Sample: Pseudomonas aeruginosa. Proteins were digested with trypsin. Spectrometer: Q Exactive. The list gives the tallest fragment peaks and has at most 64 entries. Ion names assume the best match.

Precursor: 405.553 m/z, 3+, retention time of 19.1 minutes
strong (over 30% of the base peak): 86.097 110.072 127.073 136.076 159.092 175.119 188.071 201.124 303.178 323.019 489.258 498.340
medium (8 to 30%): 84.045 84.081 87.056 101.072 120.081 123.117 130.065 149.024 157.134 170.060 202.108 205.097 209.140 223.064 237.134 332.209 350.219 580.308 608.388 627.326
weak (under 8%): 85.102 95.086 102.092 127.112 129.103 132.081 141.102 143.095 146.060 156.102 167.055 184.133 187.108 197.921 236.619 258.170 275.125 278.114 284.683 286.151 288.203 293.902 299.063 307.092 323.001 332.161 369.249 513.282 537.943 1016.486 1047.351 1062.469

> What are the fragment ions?
y(1) (175.119), y(2) (303.178), y(3) (489.258), b(2) (237.134), b(3) (350.219), b(4) (513.282), b(5) (627.326), y(2)-17 (286.151), y(3)-17^2 (236.619), b(3)-18 (332.209), a(2) (209.140), immonium Q-17 (84.045), immonium L/I (86.097), immonium N (87.056), immonium Q (101.072), immonium H (110.072), immonium Y (136.076), immonium W (159.092)

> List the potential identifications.
HVIYNVWQR, probability 0.99

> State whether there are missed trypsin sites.
No.

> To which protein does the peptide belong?
Chitin-binding protein CbpD (cbpD, Q9I589), residues 186 to 194.

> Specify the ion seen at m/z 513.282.
The signal at m/z 513.282 corresponds to b(4), namely the first 4 residues (HVIY), charge 1+.